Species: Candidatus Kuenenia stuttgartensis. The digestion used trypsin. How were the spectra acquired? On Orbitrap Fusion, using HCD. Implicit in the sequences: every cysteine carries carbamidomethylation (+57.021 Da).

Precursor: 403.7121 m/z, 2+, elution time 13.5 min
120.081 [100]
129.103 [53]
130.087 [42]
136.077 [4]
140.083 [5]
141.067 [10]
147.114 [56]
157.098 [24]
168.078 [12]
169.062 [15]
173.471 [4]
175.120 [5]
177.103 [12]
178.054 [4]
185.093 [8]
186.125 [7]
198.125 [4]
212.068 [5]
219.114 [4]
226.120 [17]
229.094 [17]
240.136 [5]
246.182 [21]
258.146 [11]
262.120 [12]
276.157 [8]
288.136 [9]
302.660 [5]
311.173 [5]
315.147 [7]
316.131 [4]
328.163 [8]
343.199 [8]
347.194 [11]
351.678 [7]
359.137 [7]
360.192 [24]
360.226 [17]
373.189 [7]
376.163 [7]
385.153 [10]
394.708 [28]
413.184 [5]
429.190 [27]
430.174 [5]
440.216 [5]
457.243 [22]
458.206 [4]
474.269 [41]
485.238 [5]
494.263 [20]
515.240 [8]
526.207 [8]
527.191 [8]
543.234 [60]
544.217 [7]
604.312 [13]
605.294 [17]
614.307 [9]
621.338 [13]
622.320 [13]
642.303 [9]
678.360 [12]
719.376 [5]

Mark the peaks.
120.081 Imm-F; 129.103 y1-H2O; 130.087 y1-NH3; 147.114 y1; 168.078 b2-H2O; 169.062 b2-NH3; 229.094 int NN; 246.182 y2; 262.120 int FN; 302.660 y5-NH3²⁺; 311.173 y5²⁺; 315.147 b3-H2O; 316.131 b3-NH3; 328.163 int NNV; 343.199 y3-NH3; 360.226 y3; 376.163 int FNN; 394.708 parent-H2O²⁺; 429.190 b4-H2O; 430.174 b4-NH3; 457.243 y4-NH3; 474.269 y4; 543.234 b5-H2O; 544.217 b5-NH3; 604.312 y5-NH3; 621.338 y5; 642.303 b6-H2O; 678.360 y6

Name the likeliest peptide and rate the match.
QGFNNVK [confident]

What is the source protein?
Multifunctional fusion protein (secF, A0A6G7GKN5, Kuenenia stuttgartiensis), residues 750 to 756; number of other genes with the same peptide: 1.

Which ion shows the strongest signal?
Ion: Imm-F. m/z: 120.081. Corresponds to the immonium ion of phenylalanine.